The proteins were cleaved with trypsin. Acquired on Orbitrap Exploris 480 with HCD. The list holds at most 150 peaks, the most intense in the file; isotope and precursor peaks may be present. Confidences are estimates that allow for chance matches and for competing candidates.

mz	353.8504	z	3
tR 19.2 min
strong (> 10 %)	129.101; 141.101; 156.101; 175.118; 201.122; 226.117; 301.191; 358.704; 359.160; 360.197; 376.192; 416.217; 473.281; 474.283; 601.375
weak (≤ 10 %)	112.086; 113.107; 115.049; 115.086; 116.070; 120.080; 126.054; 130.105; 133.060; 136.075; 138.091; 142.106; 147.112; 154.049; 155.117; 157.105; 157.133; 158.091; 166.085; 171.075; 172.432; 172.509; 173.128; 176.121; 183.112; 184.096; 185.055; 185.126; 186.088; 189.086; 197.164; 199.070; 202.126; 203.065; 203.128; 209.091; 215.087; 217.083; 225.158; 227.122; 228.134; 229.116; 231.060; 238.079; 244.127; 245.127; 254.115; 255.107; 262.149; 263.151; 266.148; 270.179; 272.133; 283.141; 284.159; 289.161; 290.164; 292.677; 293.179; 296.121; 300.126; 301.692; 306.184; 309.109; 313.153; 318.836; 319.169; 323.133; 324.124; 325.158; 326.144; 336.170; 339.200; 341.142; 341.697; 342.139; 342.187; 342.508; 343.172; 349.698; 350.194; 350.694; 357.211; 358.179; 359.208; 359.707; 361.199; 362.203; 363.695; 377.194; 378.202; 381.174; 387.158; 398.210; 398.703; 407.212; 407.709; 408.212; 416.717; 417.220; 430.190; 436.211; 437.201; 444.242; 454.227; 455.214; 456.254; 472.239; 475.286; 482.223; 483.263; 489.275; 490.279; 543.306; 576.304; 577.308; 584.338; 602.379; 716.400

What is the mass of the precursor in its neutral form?
With 1.00728 as the proton mass, (m/z − 1.00728) × 3 = 1058.529 Da.

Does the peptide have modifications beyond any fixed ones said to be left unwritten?
No.

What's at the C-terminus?
R, that is, arginine.

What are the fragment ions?
* 112.086 = imm(R-NH3)
* 157.133 = IA-CO internal
* 158.091 = y1-NH3
* 175.118 = y1
* 176.121 = y1 isotope
* 185.126 = IA internal
* 186.088 = AN internal
* 201.122 = a2
* 202.126 = a2 isotope
* 203.065 = DD-CO internal
* 203.128 = a2 2nd isotope
* 229.116 = b2
* 231.060 = DD internal
* 244.127 = DK internal
* 272.133 = y2-NH3
* 289.161 = y2
* 290.164 = y2 isotope
* 292.677 = y5-NH3++
* 293.179 = y5-NH3++ isotope
* 301.191 = y5++
* 301.692 = y5++ isotope
* 342.187 = y3-H2O
* 343.172 = y3-NH3
* 349.698 = y6-H2O++
* 350.194 = y6-NH3++
* 350.694 = y6-NH3++ isotope
* 357.211 = DKI internal
* 358.704 = y6++
* 359.208 = y6++ isotope
* 359.707 = y6++ 2nd isotope
* 360.197 = y3
* 361.199 = y3 isotope
* 362.203 = y3 2nd isotope
* 407.212 = y7-H2O++
* 407.709 = y7-NH3++
* 408.212 = y7-NH3++ isotope
* 416.217 = y7++
* 416.717 = y7++ isotope
* 417.220 = y7++ 2nd isotope
* 456.254 = y4-NH3
* 472.239 = IDDK internal
* 473.281 = y4
* 474.283 = y4 isotope
* 475.286 = y4 2nd isotope
* 601.375 = y5
* 602.379 = y5 isotope
* 716.400 = y6

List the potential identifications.
DIDDKIANR
Conf.: very strong

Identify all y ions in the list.
y1, y2, y3, y4, y5, y6 and y7.

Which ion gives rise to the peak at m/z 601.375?
The m/z 601.375 peak is y5, meaning the last 5 residues (KIANR), charge 1+.

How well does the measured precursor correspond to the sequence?
Error in ppm: -5.9 (calculated m/z 353.8525).

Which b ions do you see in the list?
b2.